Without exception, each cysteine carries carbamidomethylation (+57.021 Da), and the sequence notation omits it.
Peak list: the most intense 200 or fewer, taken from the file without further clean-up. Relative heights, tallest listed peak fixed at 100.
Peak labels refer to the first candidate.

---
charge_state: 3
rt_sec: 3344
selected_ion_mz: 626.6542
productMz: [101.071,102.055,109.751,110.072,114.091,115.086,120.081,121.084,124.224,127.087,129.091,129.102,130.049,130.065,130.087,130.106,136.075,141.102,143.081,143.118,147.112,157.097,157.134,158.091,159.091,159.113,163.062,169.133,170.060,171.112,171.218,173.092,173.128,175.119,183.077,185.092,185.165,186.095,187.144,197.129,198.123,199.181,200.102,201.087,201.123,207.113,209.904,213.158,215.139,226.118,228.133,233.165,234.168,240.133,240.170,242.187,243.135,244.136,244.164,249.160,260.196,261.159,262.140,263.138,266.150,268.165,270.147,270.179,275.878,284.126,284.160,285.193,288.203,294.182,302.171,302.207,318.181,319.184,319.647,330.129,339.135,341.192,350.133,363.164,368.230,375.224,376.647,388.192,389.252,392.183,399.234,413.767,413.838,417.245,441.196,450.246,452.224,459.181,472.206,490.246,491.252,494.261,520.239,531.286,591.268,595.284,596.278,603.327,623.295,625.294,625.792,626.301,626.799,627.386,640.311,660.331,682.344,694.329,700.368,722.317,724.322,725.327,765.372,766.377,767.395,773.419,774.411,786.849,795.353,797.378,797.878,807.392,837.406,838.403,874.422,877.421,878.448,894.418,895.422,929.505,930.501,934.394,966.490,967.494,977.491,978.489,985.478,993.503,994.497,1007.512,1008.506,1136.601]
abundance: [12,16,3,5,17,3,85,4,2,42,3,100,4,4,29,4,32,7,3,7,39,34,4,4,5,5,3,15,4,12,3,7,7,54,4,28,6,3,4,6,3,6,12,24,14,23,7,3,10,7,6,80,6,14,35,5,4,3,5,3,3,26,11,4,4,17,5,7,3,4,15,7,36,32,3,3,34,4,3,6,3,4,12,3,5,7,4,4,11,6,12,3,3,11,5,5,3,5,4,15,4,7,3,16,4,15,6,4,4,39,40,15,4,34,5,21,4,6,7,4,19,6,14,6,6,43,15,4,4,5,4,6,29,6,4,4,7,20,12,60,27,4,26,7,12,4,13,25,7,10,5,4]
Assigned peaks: 102.055 immonium E, 120.081 immonium F, 121.084 immonium F M+1, 129.102 y1-H2O+, 130.087 y1-NH3+, 147.112 y1+, 243.135 b4++, 268.165 b2-NH3+, 285.193 b2+, 294.182 y2+, 494.261 y4+, 623.295 y5+, 694.329 y6+, 765.372 y7+, 766.377 y7+ M+1, 797.378 y14++, 797.878 y14++ M+1, 874.422 y15-NH3++, 894.418 y8+, 895.422 y8+ M+1, 1007.512 y9+, 1008.506 y9+ M+1
First choice: IK[+43.0058]AEEEKLEAAEAEFK
ID confidence: moderate
Runners-up: [+43.0058]-IKAEEEKLEAAEAEFK - very low
The site of the modification is ambiguous.
From protein: Thioredoxin domain-containing protein (PTTT1_LOCUS926, A0A8J9T430); Protein positions: 113-128; Organism: Phaeodactylum tricornutum; Neutral mass: 1876.941 Da

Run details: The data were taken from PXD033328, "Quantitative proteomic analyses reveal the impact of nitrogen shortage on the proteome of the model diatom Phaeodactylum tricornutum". The analysed material came from Phaeodactylum tricornutum. Experimental condition: strain: Pt1 CCMP2561; material: cells; time: 7 days. Enzyme: trypsin. Mass spectrometer: Q Exactive HF. Fragmentation method: HCD.